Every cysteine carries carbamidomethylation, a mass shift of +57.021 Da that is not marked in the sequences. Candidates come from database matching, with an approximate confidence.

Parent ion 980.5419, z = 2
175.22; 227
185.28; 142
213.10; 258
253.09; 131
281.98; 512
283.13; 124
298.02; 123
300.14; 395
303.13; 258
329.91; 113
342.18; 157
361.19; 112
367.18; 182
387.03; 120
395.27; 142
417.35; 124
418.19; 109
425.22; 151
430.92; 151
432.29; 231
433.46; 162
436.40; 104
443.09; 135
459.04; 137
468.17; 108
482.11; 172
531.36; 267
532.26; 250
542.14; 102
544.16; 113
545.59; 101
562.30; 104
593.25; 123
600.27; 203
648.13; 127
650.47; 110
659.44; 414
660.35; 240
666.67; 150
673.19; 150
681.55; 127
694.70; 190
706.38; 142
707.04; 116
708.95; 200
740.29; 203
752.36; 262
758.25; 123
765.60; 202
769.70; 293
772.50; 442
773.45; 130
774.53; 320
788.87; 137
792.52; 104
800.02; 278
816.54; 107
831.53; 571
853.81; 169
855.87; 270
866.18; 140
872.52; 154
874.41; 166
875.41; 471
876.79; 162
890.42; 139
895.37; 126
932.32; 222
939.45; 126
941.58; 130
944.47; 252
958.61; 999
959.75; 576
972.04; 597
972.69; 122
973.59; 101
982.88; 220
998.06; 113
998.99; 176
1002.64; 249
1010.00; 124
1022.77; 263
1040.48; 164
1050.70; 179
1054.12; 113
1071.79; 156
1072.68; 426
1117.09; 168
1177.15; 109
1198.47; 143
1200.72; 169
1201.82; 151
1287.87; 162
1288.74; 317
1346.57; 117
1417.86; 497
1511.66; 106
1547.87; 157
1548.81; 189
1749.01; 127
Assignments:
y1	175.22
a2	185.28
b2	213.10
b3	300.14
y2	303.13
b4-H2O	395.27
y3	432.29
y4	531.36
b5	544.16
y5	659.44
b6	673.19
y12^2+	708.95
y6	772.50
y6 13C	773.45
y13^2+	774.53
y8-NH3	941.58
y8	958.61
y8 13C	959.75
precursor-H2O^2+	972.04
b9	1002.64
y9	1071.79
y10	1200.72
y10 13C	1201.82
y11	1287.87
y13	1547.87
y13 13C	1548.81
Suggested sequence: VLSLMESEISVLQVEKR (0.99)
Mods: none
Chemical formula: C85H150N22O28S
Theoretical neutral mass: 1959.0711 Da
Mass error: -0.9 ppm
Backbone bonds with an ion: 14 of 16
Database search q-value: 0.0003
Protein: Lon protease (lon, A0AAX3WQH4)
Protein positions: 203-219
Residues the ladder does not order: V1-L2, S10-V11

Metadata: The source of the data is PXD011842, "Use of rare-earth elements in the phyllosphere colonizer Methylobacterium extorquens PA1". The analysed material came from Methylorubrum extorquens PA1. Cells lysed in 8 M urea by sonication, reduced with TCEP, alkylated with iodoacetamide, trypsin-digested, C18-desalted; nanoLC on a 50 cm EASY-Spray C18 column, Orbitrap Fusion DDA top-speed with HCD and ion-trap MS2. Recorded for this sample: strain: PA1; material: bacterial cells. Proteolysis was carried out with trypsin. Spectra were recorded on Orbitrap Fusion using HCD fragmentation. Expect fragment mass errors of up to 0.5 m/z.